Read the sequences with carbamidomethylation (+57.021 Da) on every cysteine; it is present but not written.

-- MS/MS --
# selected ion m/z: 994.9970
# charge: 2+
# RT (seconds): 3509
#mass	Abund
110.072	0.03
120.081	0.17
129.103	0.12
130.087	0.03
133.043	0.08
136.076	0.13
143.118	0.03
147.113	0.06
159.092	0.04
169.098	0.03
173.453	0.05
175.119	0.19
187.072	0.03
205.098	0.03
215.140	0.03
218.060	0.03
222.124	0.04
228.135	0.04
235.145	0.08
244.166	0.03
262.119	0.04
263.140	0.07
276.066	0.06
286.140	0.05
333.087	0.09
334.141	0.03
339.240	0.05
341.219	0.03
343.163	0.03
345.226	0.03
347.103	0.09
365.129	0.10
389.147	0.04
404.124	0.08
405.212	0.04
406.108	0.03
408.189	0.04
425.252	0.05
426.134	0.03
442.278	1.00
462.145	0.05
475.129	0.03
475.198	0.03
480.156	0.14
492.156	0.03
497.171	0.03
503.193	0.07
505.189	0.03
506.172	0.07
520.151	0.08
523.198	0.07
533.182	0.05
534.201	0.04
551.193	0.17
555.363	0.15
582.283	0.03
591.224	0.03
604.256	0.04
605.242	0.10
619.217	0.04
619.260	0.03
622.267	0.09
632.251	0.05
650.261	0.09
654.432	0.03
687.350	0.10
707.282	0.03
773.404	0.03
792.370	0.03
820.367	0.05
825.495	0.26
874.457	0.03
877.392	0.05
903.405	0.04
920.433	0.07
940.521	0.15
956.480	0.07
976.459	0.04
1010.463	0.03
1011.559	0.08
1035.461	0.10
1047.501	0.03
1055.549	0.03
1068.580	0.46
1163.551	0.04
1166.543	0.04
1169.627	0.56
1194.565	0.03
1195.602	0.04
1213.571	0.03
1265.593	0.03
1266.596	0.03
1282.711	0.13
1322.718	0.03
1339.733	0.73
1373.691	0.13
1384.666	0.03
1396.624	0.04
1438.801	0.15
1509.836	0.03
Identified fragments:
m/z 120.081: Imm-F
m/z 133.043: Imm-C(cam)
m/z 169.098: int(PA)
m/z 175.119: y1
m/z 187.072: int(DA)
m/z 205.098: b2
m/z 215.140: int(LT)
m/z 218.060: int(GC)
m/z 228.135: int(AVG)
m/z 276.066: int(CD)
m/z 286.140: int(DAV)
m/z 333.087: int(GCD)
m/z 341.219: int(AVGL)
m/z 343.163: int(DAVG)
m/z 345.226: y3
m/z 347.103: int(CDA)
m/z 365.129: b3
m/z 404.124: int(GCDA)
m/z 425.252: y4-NH3
m/z 442.278: y4
m/z 462.145: b4-H2O
m/z 480.156: b4
m/z 523.198: a5
m/z 533.182: b5-H2O
m/z 551.193: b5
m/z 555.363: y5
m/z 622.267: a6
m/z 632.251: b6-H2O
m/z 650.261: b6
m/z 654.432: y6
m/z 707.282: b7
m/z 792.370: a8
m/z 820.367: b8
m/z 825.495: y8
m/z 903.405: b9-H2O
m/z 940.521: y9
m/z 1011.559: y10
m/z 1068.580: y11
m/z 1169.627: y12
m/z 1282.711: y13
m/z 1322.718: y14-NH3
m/z 1339.733: y14
m/z 1438.801: y15
m/z 1509.836: y16
Likeliest peptide: FGCDAVGLTGADGNVIPAVR (prob. 99%)
Calculated mass: 1987.9786 Da | Error: +0.4 ppm | Share of listed intensity explained: 69% | Bond coverage: 16 of 19 | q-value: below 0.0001 | Measured neutral mass: 1987.979 Da

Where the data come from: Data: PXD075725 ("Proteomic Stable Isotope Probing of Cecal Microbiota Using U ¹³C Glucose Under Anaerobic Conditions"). Sample conditions: organism: mouse cecal microbiota; treatment: 100% U-13C glucose labelling; medium: deoxygenated M9 medium with 0.3 g/L sodium thioglycolate; setting: anaerobic incubation. Enzyme used for proteolysis: trypsin. How were the spectra acquired? On Orbitrap Fusion Lumos, using HCD.